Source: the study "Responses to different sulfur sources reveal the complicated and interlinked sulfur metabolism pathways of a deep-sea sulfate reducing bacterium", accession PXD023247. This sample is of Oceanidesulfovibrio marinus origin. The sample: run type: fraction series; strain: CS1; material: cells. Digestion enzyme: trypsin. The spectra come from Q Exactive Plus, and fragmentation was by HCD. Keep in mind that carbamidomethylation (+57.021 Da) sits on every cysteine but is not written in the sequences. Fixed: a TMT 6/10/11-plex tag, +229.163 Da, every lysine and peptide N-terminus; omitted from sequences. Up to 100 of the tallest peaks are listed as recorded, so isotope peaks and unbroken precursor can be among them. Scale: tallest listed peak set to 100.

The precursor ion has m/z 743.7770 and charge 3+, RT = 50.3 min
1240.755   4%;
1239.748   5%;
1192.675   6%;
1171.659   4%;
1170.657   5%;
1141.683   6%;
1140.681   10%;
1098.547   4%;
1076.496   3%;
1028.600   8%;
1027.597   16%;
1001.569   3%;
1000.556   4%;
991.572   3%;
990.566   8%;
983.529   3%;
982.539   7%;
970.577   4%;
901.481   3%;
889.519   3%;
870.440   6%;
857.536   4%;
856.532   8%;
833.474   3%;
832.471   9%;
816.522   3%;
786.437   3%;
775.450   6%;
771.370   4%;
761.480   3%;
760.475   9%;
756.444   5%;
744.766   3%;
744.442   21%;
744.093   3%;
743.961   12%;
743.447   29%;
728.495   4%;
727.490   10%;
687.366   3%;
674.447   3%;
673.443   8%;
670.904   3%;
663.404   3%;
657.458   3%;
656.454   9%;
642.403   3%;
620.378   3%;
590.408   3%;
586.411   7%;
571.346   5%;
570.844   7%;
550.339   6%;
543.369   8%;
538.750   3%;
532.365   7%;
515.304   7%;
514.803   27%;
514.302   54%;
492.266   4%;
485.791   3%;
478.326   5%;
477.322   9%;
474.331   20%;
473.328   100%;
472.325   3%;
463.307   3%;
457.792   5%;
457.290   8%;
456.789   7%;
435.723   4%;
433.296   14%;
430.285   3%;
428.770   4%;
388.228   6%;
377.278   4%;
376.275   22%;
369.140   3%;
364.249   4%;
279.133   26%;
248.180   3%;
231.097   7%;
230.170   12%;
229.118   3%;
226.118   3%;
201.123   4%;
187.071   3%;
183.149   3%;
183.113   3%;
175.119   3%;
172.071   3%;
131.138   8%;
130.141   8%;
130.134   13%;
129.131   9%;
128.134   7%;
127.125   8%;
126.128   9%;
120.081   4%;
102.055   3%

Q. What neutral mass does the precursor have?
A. Taking the proton mass 1.00728 off the m/z and then multiplying by 3 gives 2228.309 Da.

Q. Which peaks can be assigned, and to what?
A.
473.33 y2
376.28 y1
474.33 y2 M+1
1027.60 b8
130.13 tag reporter
230.17 whole tag
1140.68 b9
727.49 b5
760.48 y5
126.13 tag reporter
129.13 tag reporter
656.45 b4
130.14 tag reporter
131.14 tag reporter
1028.60 b8 M+1
673.44 y4
543.37 b3
127.13 tag reporter
856.53 b6
990.57 y7
586.41 y3
128.13 tag reporter
1141.68 b9 M+1
1239.75 b10
1240.76 b10 M+1
728.50 b5 M+1
857.54 b6 M+1
377.28 y1 M+1
970.58 b7
889.52 y6
991.57 y7 M+1
657.46 b4 M+1
102.06 immonium E
761.48 y5 M+1
674.45 y4 M+1
430.29 b2

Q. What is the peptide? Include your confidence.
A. SLILAENGLVTESSLPK (99%)
Likely also present: AEEPDVLDLDAATMVGK, charge 3, m/z 744.74; its peaks: y2 433.30, y3 532.37, y4 663.40, b5 771.37, b6 870.44, b7 983.53, b8 1098.55